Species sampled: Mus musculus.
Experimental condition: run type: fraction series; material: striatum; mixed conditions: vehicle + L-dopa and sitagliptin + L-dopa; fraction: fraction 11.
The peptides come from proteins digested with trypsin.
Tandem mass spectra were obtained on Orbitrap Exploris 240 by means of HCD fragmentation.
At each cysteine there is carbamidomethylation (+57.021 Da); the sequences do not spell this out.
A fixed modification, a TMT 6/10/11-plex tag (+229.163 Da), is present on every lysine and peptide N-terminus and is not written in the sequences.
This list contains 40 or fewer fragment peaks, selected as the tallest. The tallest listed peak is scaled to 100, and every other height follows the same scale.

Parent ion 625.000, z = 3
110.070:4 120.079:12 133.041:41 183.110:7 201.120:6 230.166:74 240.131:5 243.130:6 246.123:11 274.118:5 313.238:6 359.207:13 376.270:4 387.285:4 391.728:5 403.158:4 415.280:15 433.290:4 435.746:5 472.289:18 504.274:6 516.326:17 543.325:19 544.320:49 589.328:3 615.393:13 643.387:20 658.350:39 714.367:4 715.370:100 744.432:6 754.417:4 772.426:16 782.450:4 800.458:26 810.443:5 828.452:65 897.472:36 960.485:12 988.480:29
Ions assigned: 376.27 y1 | 433.29 y2 | 544.32 y3 | 643.39 y4 | 772.43 y5 | 359.21 b1 | 472.29 b2 | 543.33 b3 | 658.35 b4 | 715.37 b5 | 828.45 b6 | 988.48 b7 | 415.28 y2-18 | 754.42 y5-18 | 810.44 b6-18 | 800.46 a6 | 960.49 a7 | 243.13 int LE | 246.12 int LC-28 | 274.12 int LC | 403.16 int CLE | 133.04 immonium C(cam) | 230.17 whole tag
Putative IDs: {"EIADGLCLEVE[Dehydrated]GK": "strong, 85%"}
Mods: dehydration on E11; Intensity explained: 80%; Backbone bonds with an ion: 12 of 12; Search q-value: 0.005; Protein's organism: Mus musculus